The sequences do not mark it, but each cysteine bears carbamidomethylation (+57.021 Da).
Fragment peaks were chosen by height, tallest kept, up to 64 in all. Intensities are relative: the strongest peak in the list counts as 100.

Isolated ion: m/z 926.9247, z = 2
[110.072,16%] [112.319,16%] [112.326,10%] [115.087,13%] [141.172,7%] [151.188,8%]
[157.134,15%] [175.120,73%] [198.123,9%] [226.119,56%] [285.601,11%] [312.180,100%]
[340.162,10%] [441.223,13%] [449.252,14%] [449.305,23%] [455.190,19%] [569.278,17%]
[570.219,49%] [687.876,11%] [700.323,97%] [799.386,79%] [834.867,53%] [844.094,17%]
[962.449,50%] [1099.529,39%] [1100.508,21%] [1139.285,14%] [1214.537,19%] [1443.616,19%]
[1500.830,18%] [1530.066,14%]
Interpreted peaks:
mz,ion
175.120,y1 +R
312.180,y2 +H
441.223,y3 +E
569.278,y4 +Q
700.323,y5 +M
799.386,y6 +V
962.449,y7 +Y
1214.537,y9 +DH
1443.616,y11 +ND
834.867,y13^2+ +PQ
157.134,a2
198.123,internal PQ-CO
226.119,internal PQ
340.162,internal PQN
455.190,internal PQND
570.219,internal PQNDD
110.072,imm(H)
Peptide: ALPQNDDHYVMQEHR, secure
PTMs: none
Chemical formula: C78H117N25O26S
Precursor error: +1.4 ppm
Protein: Activated CDC42 kinase 1 (TNK2, Q07912)
Location: 276-290
Organism: Homo sapiens
Precursor neutral mass: 1851.835 Da
Residues whose order the peaks leave open: A1-L2, P3-Q4, N5-D6, D7-H8

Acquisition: The sample was sourced from Homo sapiens. Protein digestion was performed with trypsin. Fragmentation technique: HCD.